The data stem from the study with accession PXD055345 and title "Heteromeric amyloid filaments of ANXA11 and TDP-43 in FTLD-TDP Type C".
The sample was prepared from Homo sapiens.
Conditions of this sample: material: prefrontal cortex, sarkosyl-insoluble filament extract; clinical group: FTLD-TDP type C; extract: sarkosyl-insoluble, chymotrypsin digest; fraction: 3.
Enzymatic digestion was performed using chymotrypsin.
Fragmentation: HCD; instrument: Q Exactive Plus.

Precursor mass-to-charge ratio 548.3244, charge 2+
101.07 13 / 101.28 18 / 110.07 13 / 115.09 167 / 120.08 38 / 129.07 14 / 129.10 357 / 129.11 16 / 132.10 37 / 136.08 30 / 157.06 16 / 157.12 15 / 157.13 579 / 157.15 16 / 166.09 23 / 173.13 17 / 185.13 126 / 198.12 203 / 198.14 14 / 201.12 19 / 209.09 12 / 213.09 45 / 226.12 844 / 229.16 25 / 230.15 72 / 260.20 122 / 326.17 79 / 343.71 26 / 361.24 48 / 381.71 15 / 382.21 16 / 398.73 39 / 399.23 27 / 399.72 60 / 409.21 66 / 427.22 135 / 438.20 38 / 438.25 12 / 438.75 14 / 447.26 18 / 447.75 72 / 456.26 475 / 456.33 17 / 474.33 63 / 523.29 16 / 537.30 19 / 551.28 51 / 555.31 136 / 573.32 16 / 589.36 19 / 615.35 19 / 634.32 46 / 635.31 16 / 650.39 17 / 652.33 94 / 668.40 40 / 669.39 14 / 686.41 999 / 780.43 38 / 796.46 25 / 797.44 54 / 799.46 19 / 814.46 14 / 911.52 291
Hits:
* AIPQPDLTKL [very high]
Chemical formula: C50H86N12O15; Monoisotopic mass: 1094.6336 Da; Error: +0.6 ppm; Matched intensity: 79%; Backbone bonds with an ion: 8 of 9; Order not shown by the fragments: A1-I2
Labelled peaks: 101.07 (imm. Q); 132.10 (y1); 157.13 (a2); 185.13 (b2); 198.12 (internal PQ-CO); 213.09 (internal PD); 226.12 (internal PQ); 230.15 (internal TK); 260.20 (y2); 326.17 (internal PDL); 343.71 (y6++); 361.24 (y3); 398.73 (y7-H2O++); 427.22 (internal PDLT); 438.20 (internal PQPD); 447.26 (y8-H2O++); 447.75 (y8-NH3++); 456.26 (y8++); 474.33 (y4); 551.28 (internal PQPDL); 555.31 (internal PDLTK); 589.36 (y5); 652.33 (internal PQPDLT); 668.40 (y6-H2O); 686.41 (y6); 796.46 (y7-H2O); 797.44 (y7-NH3); 814.46 (y7); 911.52 (y8)